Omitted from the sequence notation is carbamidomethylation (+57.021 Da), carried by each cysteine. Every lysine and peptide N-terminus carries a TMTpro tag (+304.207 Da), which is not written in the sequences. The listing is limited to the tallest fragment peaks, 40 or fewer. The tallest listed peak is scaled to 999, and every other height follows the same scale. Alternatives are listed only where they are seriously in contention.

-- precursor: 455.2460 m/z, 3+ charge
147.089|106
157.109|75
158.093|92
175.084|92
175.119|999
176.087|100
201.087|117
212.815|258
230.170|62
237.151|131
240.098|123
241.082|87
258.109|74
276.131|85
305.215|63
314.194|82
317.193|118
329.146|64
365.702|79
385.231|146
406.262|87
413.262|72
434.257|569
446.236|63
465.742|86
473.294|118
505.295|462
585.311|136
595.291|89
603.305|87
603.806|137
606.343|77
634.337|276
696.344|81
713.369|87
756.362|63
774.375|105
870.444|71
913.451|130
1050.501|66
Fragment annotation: 175.119 is y1, 473.294 is y4, 237.151 is y4++, 365.702 is y6++, 465.742 is y8++, 434.257 is b1, 505.295 is b2, 634.337 is b3, 157.109 is y1-H2O, 158.093 is y1-NH3, 314.194 is y2-NH3, 385.231 is y3-NH3, 585.311 is y5-NH3, 713.369 is y6-NH3, 913.451 is y8-NH3, 406.262 is a1, 606.343 is a3, 201.087 is internal AE, 240.098 is internal EQ-H2O, 258.109 is internal EQ, 329.146 is internal AEQ, 305.215 is whole tag
Rank 1: EAEQEAARR
ID confidence: 99%
PTMs: only the fixed ones; Formula: C49[13C]7H95N17[15N]2O20; Precursor error: -1.1 ppm; Matched intensity: 70%; Bonds covered: 5 of 8; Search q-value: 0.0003; Protein match: Plectin (Plec, P30427); Organism: Rattus norvegicus; Order taken from the database: Q4-E5, A6-R8

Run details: This sample is of Rattus norvegicus origin. Conditions of this sample: material: whole brain. The digesting enzyme was trypsin. Instrument = Orbitrap Fusion; fragmentation = HCD.